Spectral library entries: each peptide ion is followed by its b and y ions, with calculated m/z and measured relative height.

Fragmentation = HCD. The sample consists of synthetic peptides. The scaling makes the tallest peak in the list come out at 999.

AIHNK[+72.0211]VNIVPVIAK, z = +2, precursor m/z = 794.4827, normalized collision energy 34
147.113 340 y(1)
185.128 41 b(2)
218.150 531 y(2)
322.187 431 b(3)
331.234 389 y(3)
425.233 114 b(7)++
430.302 52 y(4)
436.230 184 b(4)
481.775 246 b(8)++
527.355 999 y(5)
531.309 86 b(9)++
579.835 27 b(10)++
626.424 150 y(6)
636.346 375 b(5)
702.422 298 y(12)++
735.415 311 b(6)
739.508 33 y(7)
849.458 367 b(7)
853.551 167 y(8)
952.619 214 y(9)
962.542 555 b(8)
1061.610 642 b(9)
1152.735 70 y(10)
1257.731 98 b(11)
1266.778 147 y(11)
1370.815 29 b(12)

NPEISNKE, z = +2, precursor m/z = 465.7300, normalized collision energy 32
148.060 330 y(1)
212.103 460 b(2)
276.155 330 y(2)
341.146 340 b(3)
390.198 360 y(3)
408.709 939 y(7)++
477.230 999 y(4)
590.314 659 y(5)
719.357 480 y(6)
816.410 140 y(7)

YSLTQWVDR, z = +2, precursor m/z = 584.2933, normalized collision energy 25
175.119 88 y(1)
251.103 384 b(2)
290.146 154 y(2)
352.180 44 y(5)++
364.187 55 b(3)
389.214 187 y(3)
402.704 44 y(6)++
459.246 230 y(7)++
465.234 121 b(4)
502.762 55 y(8)++
575.294 999 y(4)
593.293 66 b(5)
703.352 439 y(5)
779.372 33 b(6)
804.400 834 y(6)
878.441 11 b(7)
917.484 549 y(7)
993.468 22 b(8)
1004.516 340 y(8)

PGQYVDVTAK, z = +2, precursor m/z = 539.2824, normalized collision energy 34
147.113 472 y(1)
155.081 494 b(2)
218.150 353 y(2)
283.140 908 b(3)
319.198 556 y(3)
418.266 431 y(4)
446.203 205 b(4)
533.293 438 y(5)
545.272 95 b(5)
632.361 536 y(6)
660.299 325 b(6)
759.367 78 b(7)
795.425 649 y(7)
923.483 194 y(8)
980.505 999 y(9)

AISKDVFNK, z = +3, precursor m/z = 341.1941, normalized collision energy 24
147.113 60 y(1)
185.128 80 b(2)
261.156 80 y(2)
375.711 100 y(6)++
408.224 130 y(3)
419.227 999 y(7)++
475.769 210 y(8)++
507.293 70 y(4)
515.282 20 b(5)
622.320 330 y(5)
750.414 30 y(6)
837.446 40 y(7)

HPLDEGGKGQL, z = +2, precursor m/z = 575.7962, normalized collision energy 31
132.102 40 y(1)
235.119 999 b(2)
260.160 60 y(2)
317.182 50 y(3)
348.203 60 b(3)
417.709 20 b(8)++
445.277 80 y(4)
446.220 120 b(9)++
458.740 20 y(9)++
463.230 80 b(4)
507.267 639 y(10)++
510.249 500 b(10)++
559.320 170 y(6)
592.273 60 b(5)
649.294 50 b(6)
706.315 260 b(7)
803.389 400 y(8)
834.410 110 b(8)
891.432 50 b(9)
916.473 370 y(9)
1013.526 500 y(10)

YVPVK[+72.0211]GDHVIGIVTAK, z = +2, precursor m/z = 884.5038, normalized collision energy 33
147.113 220 y(1)
218.150 137 y(2)
263.139 139 b(2)
319.198 242 y(3)
360.192 99 b(3)
418.266 152 y(4)
588.372 112 y(6)
655.377 278 y(12)++
701.456 120 y(7)
704.912 125 y(13)++
753.438 999 y(14)++
800.524 94 y(8)
937.583 126 y(9)
1067.552 61 b(9)
1109.631 315 y(11)
1309.747 145 y(12)
1350.742 61 b(12)
1505.869 251 y(14)